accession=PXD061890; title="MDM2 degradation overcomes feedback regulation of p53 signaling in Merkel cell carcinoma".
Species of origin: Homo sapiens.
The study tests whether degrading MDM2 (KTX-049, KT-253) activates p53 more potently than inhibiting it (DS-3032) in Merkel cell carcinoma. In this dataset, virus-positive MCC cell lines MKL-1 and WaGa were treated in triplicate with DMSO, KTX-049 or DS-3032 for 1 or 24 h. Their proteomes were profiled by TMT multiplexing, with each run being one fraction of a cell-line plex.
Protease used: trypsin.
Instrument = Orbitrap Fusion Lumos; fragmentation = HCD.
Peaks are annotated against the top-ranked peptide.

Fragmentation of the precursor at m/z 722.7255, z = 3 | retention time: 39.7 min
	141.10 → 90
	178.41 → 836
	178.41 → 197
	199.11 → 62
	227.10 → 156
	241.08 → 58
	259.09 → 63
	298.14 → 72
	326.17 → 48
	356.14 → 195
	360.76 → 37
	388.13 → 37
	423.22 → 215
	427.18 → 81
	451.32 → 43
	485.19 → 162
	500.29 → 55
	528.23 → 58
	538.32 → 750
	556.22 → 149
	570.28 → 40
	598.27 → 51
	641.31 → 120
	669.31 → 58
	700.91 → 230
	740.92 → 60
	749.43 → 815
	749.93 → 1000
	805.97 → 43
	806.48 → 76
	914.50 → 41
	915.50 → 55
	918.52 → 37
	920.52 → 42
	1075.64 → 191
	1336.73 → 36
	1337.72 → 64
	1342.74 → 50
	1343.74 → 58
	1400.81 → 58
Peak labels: 141.10 a2 | 199.11 internal-PE-28 | 227.10 internal-PE | 241.08 internal-EE-18 | 259.09 internal-EE | 298.14 b3 | 326.17 internal-PLD | 356.14 internal-PEE | 360.76 y3^2+ | 388.13 internal-EEE | 423.22 internal-PPLD | 427.18 b4 | 451.32 y1 | 485.19 internal-PEEE | 528.23 a5 | 538.32 y6^2+ | 556.22 b5 | 598.27 internal-PEEEL | 641.31 a6 | 669.31 b6 | 700.91 y9^2+ | 740.92 y10-17^2+ | 749.43 y10^2+ | 749.93 y10^2+ isotope | 805.97 y11^2+ | 806.48 y11^2+ isotope | 1075.64 y6 | 1400.81 y9
Assignment: APEEELPPLDPEEIRK(+304.21), probability 0.99
Formula: C90[13C]7H157N21[15N]2O32 | Calculated monoisotopic mass: 2165.1541 Da | Mass error: +0.3 ppm | Share of listed intensity explained: 77% | Cleavages seen: 8 of 15 | Species: Homo sapiens | Measured neutral mass: 2165.155 Da | Order not shown by the fragments: A1-E3, P8-D10, P11-E13, I14-R15